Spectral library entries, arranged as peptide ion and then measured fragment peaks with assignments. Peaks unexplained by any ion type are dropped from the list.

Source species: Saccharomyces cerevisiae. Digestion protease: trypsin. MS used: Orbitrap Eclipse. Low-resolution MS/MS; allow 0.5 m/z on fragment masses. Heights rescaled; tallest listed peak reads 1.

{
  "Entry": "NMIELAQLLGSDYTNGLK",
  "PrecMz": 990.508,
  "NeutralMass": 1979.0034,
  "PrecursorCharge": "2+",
  "mzs": [601.1, 672.5, 800.4, 810.3, 811.4, 897.3, 954.4, 1026.5, 1067.5, 1083.4, 1180.7, 1285.5, 1308.5, 1379.6, 1621.6, 1720.8, 1805.9],
  "intensities": [0.08, 0.09, 0.15, 0.25, 0.15, 0.34, 1.00, 0.49, 0.63, 0.21, 0.28, 0.10, 0.13, 0.13, 0.09, 0.08, 0.09],
  "label": ["b5+", "b6+", "b7+", "y7+", "y7+ 13C", "y8+", "y9+", "b9+", "y10+", "b10+", "y11+", "b12+", "y12+", "y13+", "y15+", "b16+", "a17+"]
}
ID confidence: 0.99

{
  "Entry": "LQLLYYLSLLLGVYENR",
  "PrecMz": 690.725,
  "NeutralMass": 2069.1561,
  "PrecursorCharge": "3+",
  "mzs": [242.0, 289.2, 418.2, 468.2, 473.2, 581.1, 610.9, 667.8, 737.3, 738.3, 745.9, 794.3, 850.3, 858.9, 1089.5, 1107.5, 1220.7, 1221.6],
  "intensities": [0.08, 0.13, 0.15, 0.07, 0.09, 0.29, 0.34, 0.89, 1.00, 0.44, 0.30, 0.15, 0.25, 0.10, 0.09, 0.11, 0.17, 0.14],
  "label": ["b2+", "y2+", "y3+", "b4+", "y8-H2O++", "y4+", "b10++", "b11++", "y6+", "y6+ 13C", "b13++", "b6+", "y7+", "y14++", "b9-H2O+", "b9+", "b10+", "b10+ 13C"]
}
ID confidence: 0.99